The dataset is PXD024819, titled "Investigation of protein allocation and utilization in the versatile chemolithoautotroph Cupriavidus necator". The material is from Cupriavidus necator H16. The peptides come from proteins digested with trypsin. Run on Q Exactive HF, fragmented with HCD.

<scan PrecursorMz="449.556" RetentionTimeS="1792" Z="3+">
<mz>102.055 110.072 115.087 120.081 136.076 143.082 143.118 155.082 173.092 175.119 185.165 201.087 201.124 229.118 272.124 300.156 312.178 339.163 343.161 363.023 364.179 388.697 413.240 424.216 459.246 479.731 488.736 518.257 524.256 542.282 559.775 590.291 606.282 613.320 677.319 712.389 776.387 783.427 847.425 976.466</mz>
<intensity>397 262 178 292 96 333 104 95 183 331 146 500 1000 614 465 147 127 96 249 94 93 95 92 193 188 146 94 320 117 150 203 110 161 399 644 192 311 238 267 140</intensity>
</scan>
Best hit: VEAAEAVAM[Oxidation]FHR
How sure: 0.99
Also possible: nothing close
Calculated mass: 1345.6449 Da | Share of listed intensity explained: 88% | Bonds covered: 10 of 11 | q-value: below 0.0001 | Observed mass: 1345.646 Da | Residues whose order the peaks leave open: V1-E2
Labelled peaks: 102.06: immonium E, 110.07: immonium H, 115.09: AA-CO internal, 120.08: immonium F, 143.08: AA internal, 173.09: EA-CO internal, 175.12: y1, 201.09: EA internal, 201.12: a2, 229.12: b2, 272.12: EAA internal, 300.16: b3, 312.18: y2, 339.16: y5^2, 343.16: AAEA internal, 388.70: y6^2, 424.22: y7^2, 459.25: y3, 479.73: y8-H2O^2, 488.74: y8^2, 524.26: y9^2, 542.28: y4-CH4SO, 559.78: y10^2, 606.28: y4, 613.32: y5-CH4SO, 677.32: y5, 712.39: y6-CH4SO, 776.39: y6, 783.43: y7-CH4SO, 847.43: y7, 976.47: y8